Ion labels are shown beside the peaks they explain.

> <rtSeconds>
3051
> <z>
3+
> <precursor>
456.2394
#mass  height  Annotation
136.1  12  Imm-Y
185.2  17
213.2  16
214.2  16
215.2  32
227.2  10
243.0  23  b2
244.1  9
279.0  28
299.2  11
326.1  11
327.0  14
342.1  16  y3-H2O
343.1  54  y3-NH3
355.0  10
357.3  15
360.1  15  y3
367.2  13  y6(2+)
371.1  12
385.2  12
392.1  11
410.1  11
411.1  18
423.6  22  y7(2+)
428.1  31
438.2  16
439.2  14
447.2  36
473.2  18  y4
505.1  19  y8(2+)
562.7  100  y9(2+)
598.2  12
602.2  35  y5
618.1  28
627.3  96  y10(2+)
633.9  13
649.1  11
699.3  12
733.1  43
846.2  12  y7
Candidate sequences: {"LEDYIMEIGRK": "99%"}
Chemical formula: C60H99N15O19S
Precursor mass error: +0.1 ppm
Backbone bonds with an ion: 8 of 10
Stretches of unproven order: G9-K11

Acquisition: Enzyme used for proteolysis: trypsin. Measured on Orbitrap Fusion Lumos (HCD). Expect fragment mass errors of up to 0.5 m/z.